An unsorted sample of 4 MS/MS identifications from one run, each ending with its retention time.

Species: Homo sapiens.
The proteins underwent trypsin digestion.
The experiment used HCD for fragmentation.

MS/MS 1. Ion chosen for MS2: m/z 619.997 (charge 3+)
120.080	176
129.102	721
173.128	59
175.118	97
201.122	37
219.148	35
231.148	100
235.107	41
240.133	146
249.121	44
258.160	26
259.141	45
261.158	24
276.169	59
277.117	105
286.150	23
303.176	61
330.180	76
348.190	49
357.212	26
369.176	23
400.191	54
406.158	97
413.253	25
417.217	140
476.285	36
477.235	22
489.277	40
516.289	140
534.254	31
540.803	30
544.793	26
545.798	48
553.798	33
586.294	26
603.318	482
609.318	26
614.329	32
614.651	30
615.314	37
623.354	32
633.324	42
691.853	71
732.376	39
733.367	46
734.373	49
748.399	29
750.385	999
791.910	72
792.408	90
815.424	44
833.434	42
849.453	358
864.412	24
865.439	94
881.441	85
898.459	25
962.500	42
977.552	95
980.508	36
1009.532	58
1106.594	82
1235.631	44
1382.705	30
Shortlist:
- KFSIFEEKVFSVNGAR, 99%
Interpreted peaks:
m/z 175.12: y1
m/z 303.18: y3
m/z 417.22: y4
m/z 516.29: y5
m/z 603.32: y6
m/z 750.39: y7
m/z 849.45: y8
m/z 977.55: y9
m/z 489.28: y9²⁺
m/z 1106.59: y10
m/z 553.80: y10²⁺
m/z 1235.63: y11
m/z 1382.71: y12
m/z 691.85: y12²⁺
m/z 748.40: y13²⁺
m/z 791.91: y14²⁺
m/z 865.44: y15²⁺
m/z 276.17: b2
m/z 476.29: b4
m/z 623.35: b5
m/z 881.44: b7
m/z 1009.53: b8
m/z 286.15: y3-NH3
m/z 400.19: y4-NH3
m/z 586.29: y6-NH3
m/z 732.38: y7-H2O
m/z 544.79: y10-H2O²⁺
m/z 609.32: y11-H2O²⁺
m/z 258.16: b2-H2O
m/z 259.14: b2-NH3
m/z 864.41: b7-NH3
m/z 545.80: b9-H2O²⁺
m/z 833.43: b15-H2O²⁺
m/z 173.13: internal-SI-CO
m/z 201.12: internal-SI
m/z 235.11: internal-FS
m/z 249.12: internal-FE-CO
m/z 261.16: internal-IF
m/z 277.12: internal-FE
m/z 330.18: internal-FSI-H2O
m/z 348.19: internal-FSI
m/z 357.21: internal-EKV
m/z 406.16: internal-FEE
m/z 477.24: internal-SIFE
m/z 534.25: internal-FEEK
m/z 120.08: immonium F
m/z 792.41: y14²⁺ 13C
Elution time: 48.2 minutes

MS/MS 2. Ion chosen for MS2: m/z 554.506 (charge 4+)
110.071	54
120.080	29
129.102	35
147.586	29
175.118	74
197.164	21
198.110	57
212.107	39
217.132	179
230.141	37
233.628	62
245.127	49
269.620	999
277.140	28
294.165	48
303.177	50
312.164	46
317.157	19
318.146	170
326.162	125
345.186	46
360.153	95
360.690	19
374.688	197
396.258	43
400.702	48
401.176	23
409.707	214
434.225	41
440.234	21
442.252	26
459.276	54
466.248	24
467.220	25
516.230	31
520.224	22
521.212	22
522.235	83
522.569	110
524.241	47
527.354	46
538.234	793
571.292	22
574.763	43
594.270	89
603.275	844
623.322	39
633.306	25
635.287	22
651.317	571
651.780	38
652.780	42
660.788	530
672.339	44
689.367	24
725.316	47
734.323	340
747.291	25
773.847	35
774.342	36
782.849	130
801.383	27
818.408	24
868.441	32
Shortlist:
- HREDIPFDGTNDETERQR, 99%
Interpreted peaks:
m/z 175.12: y1
m/z 303.18: y2
m/z 459.28: y3
m/z 230.14: y3²⁺
m/z 689.37: y5
m/z 345.19: y5²⁺
m/z 818.41: y6
m/z 409.71: y6²⁺
m/z 467.22: y7²⁺
m/z 524.24: y8²⁺
m/z 574.76: y9²⁺
m/z 603.28: y10²⁺
m/z 660.79: y11²⁺
m/z 734.32: y12²⁺
m/z 782.85: y13²⁺
m/z 522.24: y13³⁺
m/z 294.17: b2
m/z 147.59: b2²⁺
m/z 212.11: b3²⁺
m/z 538.23: b4
m/z 269.62: b4²⁺
m/z 651.32: b5
m/z 326.16: b5²⁺
m/z 374.69: b6²⁺
m/z 442.25: y3-NH3
m/z 571.29: y4-NH3
m/z 672.34: y5-NH3
m/z 801.38: y6-NH3
m/z 400.70: y6-H2O²⁺
m/z 594.27: y10-H2O²⁺
m/z 651.78: y11-H2O²⁺
m/z 725.32: y12-H2O²⁺
m/z 773.85: y13-H2O²⁺
m/z 774.34: y13-NH3²⁺
m/z 277.14: b2-NH3
m/z 520.22: b4-H2O
m/z 521.21: b4-NH3
m/z 633.31: b5-H2O
m/z 317.16: b5-H2O²⁺
m/z 623.32: a5
m/z 217.13: internal-PF-CO
m/z 245.13: internal-PF
m/z 360.15: internal-PFD
m/z 401.18: internal-RED
m/z 110.07: immonium H
m/z 120.08: immonium F
m/z 522.57: y13³⁺ 13C
Elution time: 32.7 minutes

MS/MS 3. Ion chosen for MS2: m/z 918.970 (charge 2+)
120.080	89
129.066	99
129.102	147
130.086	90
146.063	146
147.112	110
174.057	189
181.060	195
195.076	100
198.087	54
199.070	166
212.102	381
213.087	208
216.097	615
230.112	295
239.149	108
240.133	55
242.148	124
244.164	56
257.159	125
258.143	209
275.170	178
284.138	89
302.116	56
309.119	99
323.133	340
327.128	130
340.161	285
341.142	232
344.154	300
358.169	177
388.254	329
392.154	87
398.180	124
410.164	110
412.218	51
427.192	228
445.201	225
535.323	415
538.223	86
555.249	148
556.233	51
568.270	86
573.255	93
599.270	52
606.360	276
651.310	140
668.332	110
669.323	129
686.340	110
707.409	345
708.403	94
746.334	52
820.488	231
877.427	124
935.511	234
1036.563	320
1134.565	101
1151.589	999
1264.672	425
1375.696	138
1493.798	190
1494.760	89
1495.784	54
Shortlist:
- SQQTQLN(+0.98)TDLTAFLQK, 99%
Interpreted peaks:
m/z 147.11: y1
m/z 275.17: y2
m/z 388.25: y3
m/z 535.32: y4
m/z 606.36: y5
m/z 707.41: y6
m/z 820.49: y7
m/z 935.51: y8
m/z 1036.56: y9
m/z 1151.59: y10
m/z 1264.67: y11
m/z 216.10: b2
m/z 344.15: b3
m/z 445.20: b4
m/z 573.26: b5
m/z 686.34: b6
m/z 129.10: y1-H2O
m/z 130.09: y1-NH3
m/z 257.16: y2-H2O
m/z 258.14: y2-NH3
m/z 1134.57: y10-NH3
m/z 1375.70: y12-NH3
m/z 198.09: b2-H2O
m/z 199.07: b2-NH3
m/z 327.13: b3-NH3
m/z 427.19: b4-H2O
m/z 555.25: b5-H2O
m/z 556.23: b5-NH3
m/z 668.33: b6-H2O
m/z 669.32: b6-NH3
m/z 212.10: internal-QT-H2O
m/z 230.11: internal-QT
m/z 242.15: internal-QL
m/z 340.16: internal-QQT-H2O
m/z 358.17: internal-QQT
m/z 120.08: immonium F
Elution time: 51.4 minutes

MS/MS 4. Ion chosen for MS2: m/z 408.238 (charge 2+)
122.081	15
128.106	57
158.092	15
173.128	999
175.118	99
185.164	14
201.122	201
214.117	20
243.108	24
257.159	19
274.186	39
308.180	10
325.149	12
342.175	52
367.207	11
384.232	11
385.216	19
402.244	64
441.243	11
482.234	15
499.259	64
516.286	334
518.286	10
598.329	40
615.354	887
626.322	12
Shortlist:
- SIVNQVR, 99%
Interpreted peaks:
m/z 175.12: y1
m/z 274.19: y2
m/z 402.24: y3
m/z 516.29: y4
m/z 615.35: y5
m/z 308.18: y5²⁺
m/z 201.12: b2
m/z 158.09: y1-NH3
m/z 257.16: y2-NH3
m/z 384.23: y3-H2O
m/z 385.22: y3-NH3
m/z 499.26: y4-NH3
m/z 598.33: y5-NH3
m/z 173.13: a2
m/z 214.12: internal-VN
m/z 243.11: internal-NQ
m/z 342.18: internal-VNQ
m/z 441.24: internal-VNQV
Elution time: 32.5 minutes